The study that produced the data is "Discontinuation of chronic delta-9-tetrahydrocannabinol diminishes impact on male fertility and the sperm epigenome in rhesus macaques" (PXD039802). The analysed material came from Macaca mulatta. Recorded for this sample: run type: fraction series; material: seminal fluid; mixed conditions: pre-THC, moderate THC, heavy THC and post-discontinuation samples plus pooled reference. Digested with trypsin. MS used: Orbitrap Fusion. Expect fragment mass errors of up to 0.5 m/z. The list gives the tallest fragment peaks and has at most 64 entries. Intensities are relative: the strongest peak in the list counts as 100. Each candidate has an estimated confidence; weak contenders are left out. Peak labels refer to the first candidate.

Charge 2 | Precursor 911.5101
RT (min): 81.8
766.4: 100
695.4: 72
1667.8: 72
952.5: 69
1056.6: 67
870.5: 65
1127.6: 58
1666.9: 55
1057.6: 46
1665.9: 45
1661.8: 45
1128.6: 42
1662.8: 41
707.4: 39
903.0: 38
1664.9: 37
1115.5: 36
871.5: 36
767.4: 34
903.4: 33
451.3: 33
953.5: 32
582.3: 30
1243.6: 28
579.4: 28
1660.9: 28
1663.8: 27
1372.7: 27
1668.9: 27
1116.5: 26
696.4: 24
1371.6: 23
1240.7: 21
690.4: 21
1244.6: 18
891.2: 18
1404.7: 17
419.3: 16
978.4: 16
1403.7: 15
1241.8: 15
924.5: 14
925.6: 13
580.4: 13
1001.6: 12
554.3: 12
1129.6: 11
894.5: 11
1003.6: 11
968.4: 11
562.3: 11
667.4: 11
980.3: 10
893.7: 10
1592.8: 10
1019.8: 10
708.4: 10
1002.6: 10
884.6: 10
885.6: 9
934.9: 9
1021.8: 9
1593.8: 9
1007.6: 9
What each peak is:
ion	m/z
y1 +K(tmtpro)	451.3
y2 +Q	579.4
y3 +Q	707.4
y4 +Y	870.5
y5 +W	1056.6
y6 +A	1127.6
y7 +L	1240.7
y8 +Y	1403.7
b1 +(tmtpro)-N	419.3
b2 +Y	582.3
b3 +L	695.4
b4 +A	766.4
b5 +W	952.5
b6 +Y	1115.5
b7 +Q	1243.6
b8 +Q	1371.6
y2-NH3	562.3
y3-NH3	690.4
a2	554.3
a3	667.4
a5	924.5
parent-H2O++	903.0
parent-NH3++	903.4
y2 isotope	580.4
b3 isotope	696.4
y3 isotope	708.4
b4 isotope	767.4
y4 isotope	871.5
b5 isotope	953.5
y5 isotope	1057.6
b6 isotope	1116.5
y6 isotope	1128.6
y7 isotope	1241.8
b7 isotope	1244.6
First choice: (tmtpro)-NYLAWYQQK(tmtpro) (0.99)
Molecular formula: C74[13C]14H130N16[15N]4O21
Theoretical neutral mass: 1821.0070 Da
Precursor error: -0.8 ppm
Measured neutral mass: 1821.006 Da